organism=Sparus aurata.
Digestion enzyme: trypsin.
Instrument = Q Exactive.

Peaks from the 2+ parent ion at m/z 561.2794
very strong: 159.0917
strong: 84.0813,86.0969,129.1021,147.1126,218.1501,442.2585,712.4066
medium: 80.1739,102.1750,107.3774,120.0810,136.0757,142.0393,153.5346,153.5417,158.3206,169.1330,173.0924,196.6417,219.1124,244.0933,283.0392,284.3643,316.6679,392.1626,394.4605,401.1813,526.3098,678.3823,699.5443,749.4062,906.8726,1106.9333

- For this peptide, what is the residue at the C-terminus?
  K (lysine).

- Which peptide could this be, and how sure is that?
  * GDAEAFALEAK (confidence 99%)

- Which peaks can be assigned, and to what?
  imm L/I (86.10), imm K-NH3 (84.08), y1 (147.11), y2 (218.15), y1-H2O (129.10), y6 (678.38), imm F (120.08), b3 (244.09)

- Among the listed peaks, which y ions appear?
  y1, y2 and y6.

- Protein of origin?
  Flotillin (FLOT1, A0A671YMV4), residues 356 to 366.